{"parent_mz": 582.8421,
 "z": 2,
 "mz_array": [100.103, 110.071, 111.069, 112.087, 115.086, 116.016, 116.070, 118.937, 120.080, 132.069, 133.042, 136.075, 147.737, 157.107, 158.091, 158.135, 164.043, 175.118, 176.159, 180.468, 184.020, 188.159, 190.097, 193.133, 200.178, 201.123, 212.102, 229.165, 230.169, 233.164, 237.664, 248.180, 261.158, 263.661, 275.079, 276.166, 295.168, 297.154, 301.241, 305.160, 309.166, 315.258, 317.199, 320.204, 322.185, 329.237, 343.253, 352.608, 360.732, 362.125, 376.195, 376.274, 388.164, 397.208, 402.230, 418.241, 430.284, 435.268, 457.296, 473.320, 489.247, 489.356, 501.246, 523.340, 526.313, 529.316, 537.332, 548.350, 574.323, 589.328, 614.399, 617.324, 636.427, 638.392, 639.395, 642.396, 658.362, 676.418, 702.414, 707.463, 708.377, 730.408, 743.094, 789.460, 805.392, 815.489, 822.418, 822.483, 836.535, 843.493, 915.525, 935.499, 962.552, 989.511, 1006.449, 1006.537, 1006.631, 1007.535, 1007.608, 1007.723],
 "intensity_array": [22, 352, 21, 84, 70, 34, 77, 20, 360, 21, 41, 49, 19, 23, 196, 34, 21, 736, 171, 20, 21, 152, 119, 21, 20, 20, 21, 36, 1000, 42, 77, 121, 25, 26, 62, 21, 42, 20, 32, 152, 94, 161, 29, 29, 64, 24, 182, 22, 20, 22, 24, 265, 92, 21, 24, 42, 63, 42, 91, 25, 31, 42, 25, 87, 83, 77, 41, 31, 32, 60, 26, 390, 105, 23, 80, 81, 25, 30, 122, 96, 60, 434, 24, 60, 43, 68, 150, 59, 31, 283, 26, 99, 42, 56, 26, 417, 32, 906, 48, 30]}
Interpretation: (tmt)-LNC(cam)LLFR, very strong
PTMs: a TMT 6/10/11-plex tag on the N-terminus and carbamidomethylation on C3 | Molecular formula: C50[13C]4H90N13[15N]O12S | Monoisotopic mass: 1163.6688 Da | Precursor error: +0.7 ppm | Share of listed intensity explained: 48% | Bond coverage: 6 of 6 | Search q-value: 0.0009 | Protein match: Uncharacterized protein (NEMVEDRAFT_v1g171940, A7SLQ1) | Species: Nematostella vectensis | Measured neutral mass: 1163.670 Da | Order taken from the database: none
Fragment annotation:
112.087: immonium R-NH3
120.080: immonium F
133.042: immonium C(cam)
157.107: y1-H2O
158.091: y1-NH3
175.118: y1
230.169: tag ion
305.160: y2-NH3
315.258: a1
322.185: y2
343.253: b1
388.164: NC(cam)L internal
418.241: y3-NH3
435.268: y3
457.296: b2
501.246: NC(cam)LL internal
548.350: y4
574.323: parent-NH3(2+)
589.328: a3
617.324: b3
702.414: a4
708.377: y5
730.408: b4
805.392: y6-NH3
822.418: y6
843.493: b5

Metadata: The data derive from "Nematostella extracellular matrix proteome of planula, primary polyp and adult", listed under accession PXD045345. Biological source: Nematostella vectensis. The sample: material: decellularized mesoglea (extracellular matrix). Protease used: trypsin. The experiment used Q Exactive as its mass spectrometer.